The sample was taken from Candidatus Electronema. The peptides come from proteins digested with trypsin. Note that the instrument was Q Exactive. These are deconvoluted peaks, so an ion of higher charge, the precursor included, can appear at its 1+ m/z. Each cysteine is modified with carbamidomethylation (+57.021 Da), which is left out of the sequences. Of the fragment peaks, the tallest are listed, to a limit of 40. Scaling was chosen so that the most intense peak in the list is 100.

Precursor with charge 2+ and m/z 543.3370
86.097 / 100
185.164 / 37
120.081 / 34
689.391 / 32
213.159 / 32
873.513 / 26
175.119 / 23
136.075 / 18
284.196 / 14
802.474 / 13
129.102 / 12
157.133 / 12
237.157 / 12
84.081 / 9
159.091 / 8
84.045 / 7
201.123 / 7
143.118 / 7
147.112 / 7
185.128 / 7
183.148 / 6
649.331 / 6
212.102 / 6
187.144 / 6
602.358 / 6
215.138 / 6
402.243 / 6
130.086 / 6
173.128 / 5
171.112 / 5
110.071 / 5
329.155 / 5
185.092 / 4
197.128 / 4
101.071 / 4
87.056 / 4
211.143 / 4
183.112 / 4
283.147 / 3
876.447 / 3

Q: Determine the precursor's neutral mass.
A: In daltons, 1084.659, from (m/z − 1.00728) × 2.

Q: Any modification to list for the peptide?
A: No reportable modification.

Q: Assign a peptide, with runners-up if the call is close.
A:
- VLAISSLGAVR (prob. 99%)

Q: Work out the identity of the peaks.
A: 175.119 = y1; 402.243 = y4; 602.358 = y6; 689.391 = y7; 802.474 = y8; 873.513 = y9; 213.159 = b2; 284.196 = b3; 185.164 = a2; 143.118 = internal-LG-CO; 157.133 = internal-LA-CO; 171.112 = internal-LG; 173.128 = internal-IS-CO; 183.112 = internal-IS-H2O; 185.128 = internal-LA; 201.123 = internal-IS; 86.097 = Imm-L/I

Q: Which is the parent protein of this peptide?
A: Enoyl-[acyl-carrier-protein] reductase [NADH] (CDV28_10332, A0A521G481), residues 136 to 146.

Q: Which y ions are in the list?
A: y1, y4, y6, y7, y8 and y9.